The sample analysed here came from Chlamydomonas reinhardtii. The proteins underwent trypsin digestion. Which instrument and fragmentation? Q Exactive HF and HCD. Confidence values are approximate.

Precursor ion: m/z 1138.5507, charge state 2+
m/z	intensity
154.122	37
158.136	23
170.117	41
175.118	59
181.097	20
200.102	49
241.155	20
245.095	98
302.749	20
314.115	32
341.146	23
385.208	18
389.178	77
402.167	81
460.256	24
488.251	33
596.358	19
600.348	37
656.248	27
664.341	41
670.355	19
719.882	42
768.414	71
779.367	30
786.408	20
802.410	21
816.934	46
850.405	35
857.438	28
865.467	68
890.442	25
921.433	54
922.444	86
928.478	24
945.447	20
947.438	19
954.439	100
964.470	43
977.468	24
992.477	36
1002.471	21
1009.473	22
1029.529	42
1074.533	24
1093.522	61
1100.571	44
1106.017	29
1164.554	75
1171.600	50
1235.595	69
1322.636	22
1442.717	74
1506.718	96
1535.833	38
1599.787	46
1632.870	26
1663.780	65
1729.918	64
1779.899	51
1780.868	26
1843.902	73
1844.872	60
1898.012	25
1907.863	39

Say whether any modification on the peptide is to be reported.
The answer is yes: oxidation on M20.

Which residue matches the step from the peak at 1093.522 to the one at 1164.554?
With a residue mass of 71.037, alanine (A) matches the gap of 71.032.

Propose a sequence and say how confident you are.
  RVAQPMSPSSAATAAADASM[Oxidation]LAR - 99%

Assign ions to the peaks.
175.118 y1, 664.341 y6, 779.367 y7, 786.408 y8-CH4SO, 850.405 y8, 857.438 y9-CH4SO, 921.433 y9, 928.478 y10-CH4SO, 992.477 y10, 1002.471 y21-NH3^2+, 1029.529 y11-CH4SO, 1093.522 y11, 1164.554 y12, 1171.600 y13-CH4SO, 1235.595 y13, 1322.636 y14, 1442.717 y16-CH4SO, 1506.718 y16

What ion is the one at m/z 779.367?
The identity of the m/z 779.367 peak is y7: the last 7 residues (DASMLAR), charge 1+.

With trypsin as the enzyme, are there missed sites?
1, located after R1.

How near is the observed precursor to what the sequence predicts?
We calculate m/z 1138.5597, so the error is -7.9 ppm.

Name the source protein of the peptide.
Thiamine thiazole synthase, chloroplastic (THI1, A8J9T5), residues 29 to 51.